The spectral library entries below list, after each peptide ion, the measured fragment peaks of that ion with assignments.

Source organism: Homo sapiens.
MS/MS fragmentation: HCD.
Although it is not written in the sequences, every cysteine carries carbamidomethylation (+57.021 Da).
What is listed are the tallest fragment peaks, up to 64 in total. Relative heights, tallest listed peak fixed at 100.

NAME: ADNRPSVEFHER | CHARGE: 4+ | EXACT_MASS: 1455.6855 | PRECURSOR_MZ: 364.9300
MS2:
110.073 [29] Imm-H
115.088 [35]
120.082 [60] Imm-F
129.104 [23]
141.067 [41]
143.083 [14]
159.078 [21] a2
159.114 [5]
175.121 [36] y1
185.166 [4]
187.073 [17] b2
221.116 [63] y3^2
226.157 [16]
244.168 [46]
254.128 [5]
271.154 [7] internal NR
285.137 [6] internal FH
294.651 [60] y4^2
298.212 [4]
304.165 [45] y2
312.170 [5]
321.175 [12]
341.235 [14]
350.168 [32] y5-H2O^2
359.173 [6] y5^2
386.182 [19] internal DNR
406.882 [6]
418.547 [14]
419.290 [6]
424.220 [80] y10^3
437.230 [7]
441.226 [97] y3
450.882 [6]
455.240 [35] internal NRPS
456.560 [14]
456.888 [14]
457.225 [14] b4
462.561 [77] y11^3
466.828 [22]
475.834 [100]
500.753 [6] y8^2
502.346 [16]
511.353 [70]
526.316 [13]
537.299 [5]
552.257 [18]
554.308 [27]
570.271 [41]
578.802 [11] y9^2
579.403 [4]
588.295 [89] y4
641.342 [18]
655.356 [12]
669.339 [32]
683.349 [37]
699.326 [22] y5-H2O
707.495 [26]
717.338 [57] y5
778.535 [26]
798.384 [34]
816.404 [5] y6
903.439 [12] y7
945.452 [7]
1498.461 [4]
END
Confidence: very strong, 99%

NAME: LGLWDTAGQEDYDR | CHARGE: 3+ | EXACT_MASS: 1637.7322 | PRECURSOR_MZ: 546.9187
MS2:
120.081 [5]
129.066 [4] internal AG
129.103 [14]
133.086 [6]
136.076 [21] Imm-Y
143.118 [5] a2
147.113 [5]
159.092 [23] Imm-W
169.061 [5]
171.113 [8] b2
175.120 [19] y1
177.112 [5]
183.150 [8]
186.088 [25] internal GQ
249.159 [5]
284.198 [6] b3
290.147 [18] y2
302.116 [5] internal WD
305.183 [18]
340.141 [5] y5-H2O^2
370.193 [5]
373.218 [7]
403.162 [7] internal WDT
404.169 [13] y6-H2O^2
404.251 [19]
407.707 [4]
413.175 [8] y6^2
420.782 [47]
424.165 [18]
433.170 [25] y7-NH3^2
442.276 [10]
453.211 [37] y3
453.989 [7]
454.974 [20]
470.280 [6] b4
472.212 [5]
478.235 [7]
500.286 [5]
517.337 [30]
526.941 [5]
535.281 [5]
541.284 [4]
541.620 [5]
568.237 [79] y4
574.366 [5]
585.304 [8] b5
603.309 [18]
630.417 [45]
634.083 [5]
637.979 [6]
654.857 [8]
661.854 [5]
668.338 [18] b6-H2O
679.273 [15] y5-H2O
686.352 [22] b6
690.370 [8]
697.280 [100] y5
702.369 [17]
739.383 [8] b7-H2O
757.389 [14] b7
825.335 [8] y6
840.560 [24]
865.336 [19] y7-NH3
882.355 [44] y7
END
Confidence: very strong, 99%